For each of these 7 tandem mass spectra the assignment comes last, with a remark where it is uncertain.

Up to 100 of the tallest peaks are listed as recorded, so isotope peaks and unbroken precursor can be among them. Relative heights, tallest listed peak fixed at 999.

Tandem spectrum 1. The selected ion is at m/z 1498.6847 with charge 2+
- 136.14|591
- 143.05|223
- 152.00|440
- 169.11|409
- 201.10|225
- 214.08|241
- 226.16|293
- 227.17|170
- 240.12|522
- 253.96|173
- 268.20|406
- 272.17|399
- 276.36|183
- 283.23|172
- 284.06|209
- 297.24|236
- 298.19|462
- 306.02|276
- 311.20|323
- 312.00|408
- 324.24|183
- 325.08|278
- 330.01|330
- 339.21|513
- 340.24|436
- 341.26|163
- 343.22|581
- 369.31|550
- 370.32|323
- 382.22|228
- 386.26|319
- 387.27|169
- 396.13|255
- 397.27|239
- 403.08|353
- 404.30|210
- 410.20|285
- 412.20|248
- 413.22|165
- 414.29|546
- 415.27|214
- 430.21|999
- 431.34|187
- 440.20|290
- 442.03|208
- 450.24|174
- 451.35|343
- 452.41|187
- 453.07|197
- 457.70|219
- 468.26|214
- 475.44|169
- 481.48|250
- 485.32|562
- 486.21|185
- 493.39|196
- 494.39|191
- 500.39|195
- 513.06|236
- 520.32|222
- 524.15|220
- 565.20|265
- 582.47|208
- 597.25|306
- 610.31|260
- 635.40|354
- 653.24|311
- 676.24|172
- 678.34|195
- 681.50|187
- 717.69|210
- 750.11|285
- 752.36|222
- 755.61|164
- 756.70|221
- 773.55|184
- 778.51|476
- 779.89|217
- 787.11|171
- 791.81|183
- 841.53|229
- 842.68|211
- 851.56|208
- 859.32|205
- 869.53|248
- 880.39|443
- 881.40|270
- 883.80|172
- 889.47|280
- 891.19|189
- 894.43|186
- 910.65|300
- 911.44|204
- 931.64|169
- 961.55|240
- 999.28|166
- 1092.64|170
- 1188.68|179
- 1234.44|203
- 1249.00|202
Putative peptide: unassigned

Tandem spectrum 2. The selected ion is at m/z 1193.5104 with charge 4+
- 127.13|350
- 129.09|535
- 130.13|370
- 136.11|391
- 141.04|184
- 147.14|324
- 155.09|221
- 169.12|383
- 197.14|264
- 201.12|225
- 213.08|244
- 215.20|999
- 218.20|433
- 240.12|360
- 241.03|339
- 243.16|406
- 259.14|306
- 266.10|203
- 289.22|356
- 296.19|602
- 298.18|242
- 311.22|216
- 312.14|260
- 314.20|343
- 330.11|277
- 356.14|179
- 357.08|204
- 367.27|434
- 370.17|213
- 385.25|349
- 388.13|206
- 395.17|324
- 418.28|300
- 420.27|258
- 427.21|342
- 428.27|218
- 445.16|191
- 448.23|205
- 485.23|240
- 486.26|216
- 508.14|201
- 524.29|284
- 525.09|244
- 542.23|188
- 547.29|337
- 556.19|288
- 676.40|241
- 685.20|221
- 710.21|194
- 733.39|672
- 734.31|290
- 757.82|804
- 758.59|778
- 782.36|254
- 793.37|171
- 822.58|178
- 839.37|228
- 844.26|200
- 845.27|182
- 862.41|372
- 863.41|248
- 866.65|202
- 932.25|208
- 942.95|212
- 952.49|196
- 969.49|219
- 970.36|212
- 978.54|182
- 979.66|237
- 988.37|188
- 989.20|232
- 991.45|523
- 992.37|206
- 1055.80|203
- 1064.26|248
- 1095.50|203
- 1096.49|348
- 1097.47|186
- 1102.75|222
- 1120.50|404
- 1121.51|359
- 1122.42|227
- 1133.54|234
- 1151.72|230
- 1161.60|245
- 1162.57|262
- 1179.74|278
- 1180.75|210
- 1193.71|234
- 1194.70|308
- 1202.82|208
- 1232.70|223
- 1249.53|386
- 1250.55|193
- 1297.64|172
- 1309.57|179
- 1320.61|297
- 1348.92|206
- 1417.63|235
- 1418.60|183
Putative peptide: EIAALEGERPLPVEVEKNST[+79.9663]PS[+79.9663]EPDS[+79.9663]GQGPPAEEEEGEEEAAK
Assignment confidence: about even
Not ruled out: EIAALEGERPLPVEVEKNS[+79.9663]TPS[+79.9663]EPDS[+79.9663]GQGPPAEEEEGEEEAAK, less likely; EIAALEGERPLPVEVEKNS[+79.9663]T[+79.9663]PS[+79.9663]EPDSGQGPPAEEEEGEEEAAK, less likely; EIAALEGERPLPVEVEKNS[+79.9663]T[+79.9663]PSEPDS[+79.9663]GQGPPAEEEEGEEEAAK, less likely
Fragment assignments (top candidate):
147.14 y1
218.20 y2
289.22 y3
418.28 y4
547.29 y5
676.40 y6
733.39 y7
862.41 y8
991.45 y9
1120.50 y10
1249.53 y11
1320.61 y12
1417.63 y13
757.82 y14++
243.16 b2
314.20 b3
385.25 b4
969.49 b9
485.23 b9++
1179.74 b11
129.09 y1-H2O
201.12 y2-NH3
296.19 b3-H2O
952.49 b9-NH3
215.20 a2
1151.72 a11
367.27 b4-H2O or y7++
1161.60 b21-H2O++ or b11-H2O
734.31 y7 isotope
863.41 y8 isotope
992.37 y9 isotope
1121.51 y10 isotope
1180.75 b11 isotope
1250.55 y11 isotope
1418.60 y13 isotope

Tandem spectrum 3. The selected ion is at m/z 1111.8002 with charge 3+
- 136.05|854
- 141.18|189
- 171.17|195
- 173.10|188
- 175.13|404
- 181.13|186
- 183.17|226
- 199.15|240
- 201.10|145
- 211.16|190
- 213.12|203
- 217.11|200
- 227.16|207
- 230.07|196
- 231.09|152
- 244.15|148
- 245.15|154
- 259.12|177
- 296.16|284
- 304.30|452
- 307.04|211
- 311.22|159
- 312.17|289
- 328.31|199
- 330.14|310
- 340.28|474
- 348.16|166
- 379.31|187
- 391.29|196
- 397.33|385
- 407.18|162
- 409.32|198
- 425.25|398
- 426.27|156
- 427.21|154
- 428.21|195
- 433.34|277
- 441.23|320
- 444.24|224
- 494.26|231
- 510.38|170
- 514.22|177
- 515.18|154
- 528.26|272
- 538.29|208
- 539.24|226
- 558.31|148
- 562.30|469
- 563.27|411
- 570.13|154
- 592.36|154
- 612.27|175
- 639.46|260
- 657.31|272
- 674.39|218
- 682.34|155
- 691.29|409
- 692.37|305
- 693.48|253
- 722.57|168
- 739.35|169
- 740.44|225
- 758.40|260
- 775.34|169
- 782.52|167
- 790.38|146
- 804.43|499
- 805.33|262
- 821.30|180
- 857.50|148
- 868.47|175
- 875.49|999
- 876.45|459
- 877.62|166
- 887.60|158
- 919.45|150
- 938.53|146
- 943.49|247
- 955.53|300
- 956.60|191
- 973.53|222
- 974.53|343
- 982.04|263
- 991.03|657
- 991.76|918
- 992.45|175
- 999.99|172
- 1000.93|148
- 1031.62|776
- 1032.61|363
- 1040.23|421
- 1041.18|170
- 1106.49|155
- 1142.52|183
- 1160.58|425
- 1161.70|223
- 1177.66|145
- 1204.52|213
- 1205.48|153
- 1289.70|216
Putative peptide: TPLESETQSIAPPTES[+79.9663]S[+79.9663]EEEGVALEEEER
Assignment confidence: about even
Not ruled out: TPLESETQSIAPPT[+79.9663]ES[+79.9663]SEEEGVALEEEER, less likely; TPLESETQSIAPPT[+79.9663]ESS[+79.9663]EEEGVALEEEER, less likely; TPLESETQS[+79.9663]IAPPTES[+79.9663]SEEEGVALEEEER, less likely
Fragment assignments (top candidate):
175.13 y1
304.30 y2
433.34 y3
217.11 y3++
562.30 y4
691.29 y5
804.43 y6
875.49 y7
974.53 y8
1031.62 y9
1160.58 y10
1289.70 y11
199.15 b2
312.17 b3
441.23 b4
528.26 b5
657.31 b6
758.40 b7
973.53 b9
181.13 b2-H2O
740.44 b7-H2O
955.53 b9-H2O
171.17 a2
991.76 y16++ or y17-H3PO4++
1040.23 y17++ or y18-H3PO4++
805.33 y6 isotope
876.45 y7 isotope
956.60 b9-H2O isotope
1032.61 y9 isotope
1161.70 y10 isotope

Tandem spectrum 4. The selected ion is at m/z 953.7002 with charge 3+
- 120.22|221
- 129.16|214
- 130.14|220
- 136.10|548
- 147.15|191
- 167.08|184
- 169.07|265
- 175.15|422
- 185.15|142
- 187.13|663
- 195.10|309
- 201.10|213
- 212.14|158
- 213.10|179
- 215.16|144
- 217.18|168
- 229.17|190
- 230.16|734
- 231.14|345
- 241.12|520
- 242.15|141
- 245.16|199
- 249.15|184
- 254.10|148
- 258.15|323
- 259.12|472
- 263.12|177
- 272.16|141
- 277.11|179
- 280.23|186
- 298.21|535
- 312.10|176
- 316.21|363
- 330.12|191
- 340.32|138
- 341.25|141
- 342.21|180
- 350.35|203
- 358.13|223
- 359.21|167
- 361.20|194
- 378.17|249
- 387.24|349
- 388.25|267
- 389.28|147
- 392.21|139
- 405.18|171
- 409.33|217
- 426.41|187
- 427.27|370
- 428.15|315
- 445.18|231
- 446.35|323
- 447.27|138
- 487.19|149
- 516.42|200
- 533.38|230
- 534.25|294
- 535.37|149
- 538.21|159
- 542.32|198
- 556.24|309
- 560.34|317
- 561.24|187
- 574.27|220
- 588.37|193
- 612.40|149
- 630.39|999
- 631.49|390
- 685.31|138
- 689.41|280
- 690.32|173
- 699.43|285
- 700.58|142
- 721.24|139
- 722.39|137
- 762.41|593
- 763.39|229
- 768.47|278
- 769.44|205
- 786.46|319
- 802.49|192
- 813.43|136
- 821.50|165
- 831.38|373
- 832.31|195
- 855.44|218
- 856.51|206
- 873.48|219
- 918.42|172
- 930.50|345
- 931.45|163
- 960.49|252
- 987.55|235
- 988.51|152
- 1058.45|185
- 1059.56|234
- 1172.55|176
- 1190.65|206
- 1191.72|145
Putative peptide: EEGEEFEDNMDVFDDSSSS[+79.9663]PSGTLR
Assignment confidence: more likely than not
Not ruled out: EEGEEFEDNMDVFDDSS[+79.9663]SSPSGTLR, less likely; EEGEEFEDNMDVFDDSSS[+79.9663]SPSGTLR, less likely
Fragment assignments (top candidate):
175.15 y1
389.28 y3
446.35 y4
533.38 y5
630.39 y6
1058.45 y10
259.12 b2
316.21 b3
445.18 b4
574.27 b5
721.24 b6
612.40 y6-H2O
699.43 y7-H3PO4
873.48 y9-H3PO4
960.49 y10-H3PO4
241.12 b2-H2O
556.24 b5-H2O
786.46 b13++ or y8-H3PO4
120.22 Imm-F
631.49 y6 isotope
700.58 y7-H3PO4 isotope

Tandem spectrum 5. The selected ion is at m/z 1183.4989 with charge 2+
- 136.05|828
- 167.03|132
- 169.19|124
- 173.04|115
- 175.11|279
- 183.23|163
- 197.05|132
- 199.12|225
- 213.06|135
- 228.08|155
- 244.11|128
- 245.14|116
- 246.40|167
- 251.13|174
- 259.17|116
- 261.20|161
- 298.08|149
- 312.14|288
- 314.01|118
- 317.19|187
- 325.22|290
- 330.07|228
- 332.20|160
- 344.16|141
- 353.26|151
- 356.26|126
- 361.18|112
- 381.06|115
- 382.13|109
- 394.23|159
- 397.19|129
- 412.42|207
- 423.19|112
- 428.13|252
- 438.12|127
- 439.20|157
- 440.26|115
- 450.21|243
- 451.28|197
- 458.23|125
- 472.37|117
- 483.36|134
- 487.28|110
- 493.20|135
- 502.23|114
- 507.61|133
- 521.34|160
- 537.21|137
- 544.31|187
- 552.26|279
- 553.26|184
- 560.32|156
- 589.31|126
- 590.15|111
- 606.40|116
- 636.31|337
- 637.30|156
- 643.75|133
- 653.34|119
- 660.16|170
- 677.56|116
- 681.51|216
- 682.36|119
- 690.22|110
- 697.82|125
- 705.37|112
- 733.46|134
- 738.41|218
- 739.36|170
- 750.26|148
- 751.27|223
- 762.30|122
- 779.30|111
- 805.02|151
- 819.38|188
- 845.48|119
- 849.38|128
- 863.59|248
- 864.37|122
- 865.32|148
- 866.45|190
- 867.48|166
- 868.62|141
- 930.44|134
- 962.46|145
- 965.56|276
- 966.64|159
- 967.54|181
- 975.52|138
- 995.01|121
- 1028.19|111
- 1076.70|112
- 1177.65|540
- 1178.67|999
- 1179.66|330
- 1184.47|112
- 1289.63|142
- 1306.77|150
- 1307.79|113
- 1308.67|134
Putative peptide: [-17.0265]-QSLS[+79.9663]S[+79.9663]ADNLEPDVQGHQVAAR isolated at M+1
Assignment confidence: highly likely
Not ruled out: [-17.0265]-QS[+79.9663]LSS[+79.9663]ADNLEPDVQGHQVAAR isolated at M+1, less likely
Bond coverage: 11 of 20 | Order not fixed by the main ion series: Q1-S2, S4-L9, P11-D12, Q17-V18
Fragment assignments (top candidate):
175.11 y1
317.19 y3
544.31 y5
681.51 y6
738.41 y7
866.45 y8
965.56 y9
1177.65 y11
589.31 y11++
1306.77 y12
199.12 b2
312.14 b3
1289.63 y12-NH3
682.36 y6 isotope
966.64 y9 isotope
1307.79 y12 isotope

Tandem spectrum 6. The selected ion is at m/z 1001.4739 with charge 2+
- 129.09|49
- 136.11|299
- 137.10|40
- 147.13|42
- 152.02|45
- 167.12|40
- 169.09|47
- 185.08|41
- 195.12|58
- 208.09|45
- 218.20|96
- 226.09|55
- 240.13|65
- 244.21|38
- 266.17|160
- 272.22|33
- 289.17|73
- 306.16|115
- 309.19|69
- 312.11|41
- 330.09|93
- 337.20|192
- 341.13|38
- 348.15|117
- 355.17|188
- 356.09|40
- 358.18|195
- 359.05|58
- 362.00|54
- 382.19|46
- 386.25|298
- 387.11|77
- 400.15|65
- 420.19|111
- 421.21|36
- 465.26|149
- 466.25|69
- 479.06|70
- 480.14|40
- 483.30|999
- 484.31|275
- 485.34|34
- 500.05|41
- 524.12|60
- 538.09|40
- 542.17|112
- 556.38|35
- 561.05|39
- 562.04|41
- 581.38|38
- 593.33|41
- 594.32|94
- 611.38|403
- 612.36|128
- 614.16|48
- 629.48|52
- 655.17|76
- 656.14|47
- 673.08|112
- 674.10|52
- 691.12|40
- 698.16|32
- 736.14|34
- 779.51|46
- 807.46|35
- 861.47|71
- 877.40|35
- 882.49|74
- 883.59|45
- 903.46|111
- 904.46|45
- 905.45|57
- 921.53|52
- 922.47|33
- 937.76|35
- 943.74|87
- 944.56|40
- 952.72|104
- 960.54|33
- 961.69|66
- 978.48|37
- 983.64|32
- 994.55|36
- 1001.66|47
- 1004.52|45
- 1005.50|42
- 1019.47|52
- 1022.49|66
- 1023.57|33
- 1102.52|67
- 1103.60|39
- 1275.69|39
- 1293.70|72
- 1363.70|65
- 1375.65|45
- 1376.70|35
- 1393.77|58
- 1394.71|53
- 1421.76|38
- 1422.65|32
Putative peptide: NSRPSS[+79.9663]PVNTPSSQPPAAK
Assignment confidence: highly likely
Error: +0.8 ppm | Bond coverage: 11 of 18 | Order not fixed by the main ion series: N1-R3, P4-S5, S6-V8, P11-S13
Fragment assignments:
147.13 y1
218.20 y2
289.17 y3
386.25 y4
483.30 y5
611.38 y6
882.49 y9
358.18 b3
542.17 b5
905.45 b8
1019.47 b9
129.09 y1-H2O
272.22 y3-NH3
465.26 y5-H2O
593.33 y6-H2O
594.32 y6-NH3
1275.69 y13-H2O
185.08 b2-NH3
341.13 b3-NH3
807.46 b8-H3PO4
921.53 b9-H3PO4
1022.49 b10-H3PO4
1102.52 b10-H2O
1421.76 b14-H3PO4
330.09 a3
877.40 a8
952.72 precursor-H3PO4++
359.05 b3 isotope
387.11 y4 isotope
484.31 y5 isotope
612.36 y6 isotope
883.59 y9 isotope
922.47 b9-H3PO4 isotope
1023.57 b10-H3PO4 isotope
1422.65 b14-H3PO4 isotope

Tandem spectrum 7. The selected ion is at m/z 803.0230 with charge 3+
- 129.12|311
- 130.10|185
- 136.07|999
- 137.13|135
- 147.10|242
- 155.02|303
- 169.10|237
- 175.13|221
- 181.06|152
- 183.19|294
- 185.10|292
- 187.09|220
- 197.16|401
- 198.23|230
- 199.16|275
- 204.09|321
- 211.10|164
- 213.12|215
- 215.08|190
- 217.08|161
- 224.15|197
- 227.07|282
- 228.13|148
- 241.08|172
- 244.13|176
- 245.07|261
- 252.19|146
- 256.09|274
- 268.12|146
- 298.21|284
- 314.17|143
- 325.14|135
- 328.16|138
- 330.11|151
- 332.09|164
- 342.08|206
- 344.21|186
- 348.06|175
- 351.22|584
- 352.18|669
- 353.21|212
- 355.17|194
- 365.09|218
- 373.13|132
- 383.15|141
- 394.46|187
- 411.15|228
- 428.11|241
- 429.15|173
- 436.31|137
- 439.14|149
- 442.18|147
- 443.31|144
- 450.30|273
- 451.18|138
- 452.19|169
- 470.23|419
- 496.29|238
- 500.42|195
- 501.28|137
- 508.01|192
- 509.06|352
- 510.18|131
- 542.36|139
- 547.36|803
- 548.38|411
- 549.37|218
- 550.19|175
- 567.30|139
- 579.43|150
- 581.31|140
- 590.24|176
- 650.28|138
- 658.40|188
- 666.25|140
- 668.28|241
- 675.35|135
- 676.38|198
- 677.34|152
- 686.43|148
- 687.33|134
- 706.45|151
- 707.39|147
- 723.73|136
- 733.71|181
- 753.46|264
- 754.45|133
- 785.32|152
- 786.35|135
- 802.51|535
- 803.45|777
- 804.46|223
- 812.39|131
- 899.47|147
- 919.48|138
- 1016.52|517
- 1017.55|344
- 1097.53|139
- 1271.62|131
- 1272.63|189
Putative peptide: unassigned

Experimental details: The sample comes from Mus musculus. Instrument | Orbitrap Fusion Lumos. Fragment tolerance: 0.5 m/z.